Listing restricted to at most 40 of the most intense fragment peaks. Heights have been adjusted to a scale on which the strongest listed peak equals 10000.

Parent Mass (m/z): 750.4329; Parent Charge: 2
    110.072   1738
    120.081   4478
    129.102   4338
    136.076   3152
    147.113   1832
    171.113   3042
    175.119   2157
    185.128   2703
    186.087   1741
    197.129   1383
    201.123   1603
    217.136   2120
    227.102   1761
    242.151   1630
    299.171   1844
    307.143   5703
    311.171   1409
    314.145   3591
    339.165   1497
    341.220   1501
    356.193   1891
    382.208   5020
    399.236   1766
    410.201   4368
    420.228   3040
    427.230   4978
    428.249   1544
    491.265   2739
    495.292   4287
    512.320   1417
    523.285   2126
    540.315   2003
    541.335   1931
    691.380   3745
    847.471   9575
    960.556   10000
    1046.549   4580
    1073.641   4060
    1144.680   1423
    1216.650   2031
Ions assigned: 147.113 y1 +K, 307.143 y2 +C[+57.0215], 420.228 y3 +I, 491.265 y4 +A, 691.380 y6 +SL, 847.471 y8 +GV, 960.556 y9 +L, 1073.641 y10 +I, 1144.680 y11 +A, 171.113 b2 +LG, 242.151 b3 +A, 356.193 b4 +N, 427.230 b5 +A, 540.315 b6 +I, 129.102 y1-H2O, 339.165 b4-NH3, 410.201 b5-NH3, 523.285 b6-NH3, 399.236 a5, 512.320 a6, 185.128 internal-AI, 186.087 internal-AN, 201.123 internal-SL, 299.171 internal-NAI, 314.145 internal-GANA
Best match: LGANAILGVSLAIC[+57.0215]K
Match probability: 99%
Modified residues: carbamidomethylation on C14
Error: -1.9 ppm
Order not fixed by the main ion series: L1-G2, G8-V9, S10-L11

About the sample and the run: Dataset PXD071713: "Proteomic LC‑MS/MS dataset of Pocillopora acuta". Organism(s): Pocillopora acuta. Sample conditions: material: whole larvae (pool of 10); time: planula larva. Digestion: trypsin. Instrument: Q Exactive HF, HCD.